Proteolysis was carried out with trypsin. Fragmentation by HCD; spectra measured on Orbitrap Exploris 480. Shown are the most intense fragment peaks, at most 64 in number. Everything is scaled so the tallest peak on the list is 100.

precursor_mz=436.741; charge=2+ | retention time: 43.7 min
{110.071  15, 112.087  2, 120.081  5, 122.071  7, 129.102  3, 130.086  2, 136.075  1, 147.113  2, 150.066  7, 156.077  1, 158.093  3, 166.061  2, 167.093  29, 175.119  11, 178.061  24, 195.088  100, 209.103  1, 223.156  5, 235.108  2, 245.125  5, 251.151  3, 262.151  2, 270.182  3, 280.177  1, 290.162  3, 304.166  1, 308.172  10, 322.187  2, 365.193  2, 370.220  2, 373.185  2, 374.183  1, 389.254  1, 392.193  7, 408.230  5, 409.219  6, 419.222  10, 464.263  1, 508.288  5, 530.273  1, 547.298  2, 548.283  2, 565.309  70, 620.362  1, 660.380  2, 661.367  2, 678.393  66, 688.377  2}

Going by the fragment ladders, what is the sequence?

Precursor at m/z 436.741 and 2+, hence neutral mass 871.467 Da.

Here is the y series, read from the C-terminus and starting from water plus a proton (19.018):
y1 175.119: +156.101 = R
y2 262.151: +87.032 = S
y3 409.219: +147.068 = F
y4 508.288: +99.069 = V
y5 565.309: +57.021 = G
y6 678.393: +113.084 = L/I
The gap from the last y ion to the whole peptide (MH+) is 194.08, which corresponds to tentatively G + H, order unknown

Here is the b series, read from the N-terminus and starting from a proton (1.007):
b2 195.088: +194.081 = tentatively G + H, order unknown
b3 308.172: +113.084 = L/I
b4 365.193: +57.021 = G
b5 464.263: +99.070 = V
From the final b ion to the whole peptide (MH+ minus water): 390.20 = a gap, not read here

Reading, N- to C-terminus: <194.081>LGVFSR (unresolved stretches are given as masses). L = Leu or Ile.

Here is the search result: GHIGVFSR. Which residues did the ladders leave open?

194.081: GH, 194.080 by calculation
Whole peptide: calculated 871.466 Da, measured 871.467.

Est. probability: 0.99
Assigned peaks: {"Imm-H": 110.071, "Imm-R-17": 112.087, "Imm-F": 120.081, "y1-17": 158.093, "a2": 167.093, "y1": 175.119, "b2": 195.088, "int(HI-28)": 223.156, "int(FS)": 235.108, "y2-17": 245.125, "int(HI)": 251.151, "y2": 262.151, "int(IGV)": 270.182, "a3": 280.177, "b3-18": 290.162, "int(GVF)": 304.166, "b3": 308.172, "b4": 365.193, "y3-17": 392.193, "y7^2": 408.230, "y3": 409.219, "b5": 464.263, "y4": 508.288, "y5-18": 547.298, "y5-17": 548.283, "y5": 565.309, "y6-18": 660.380, "y6-17": 661.367, "y6": 678.393}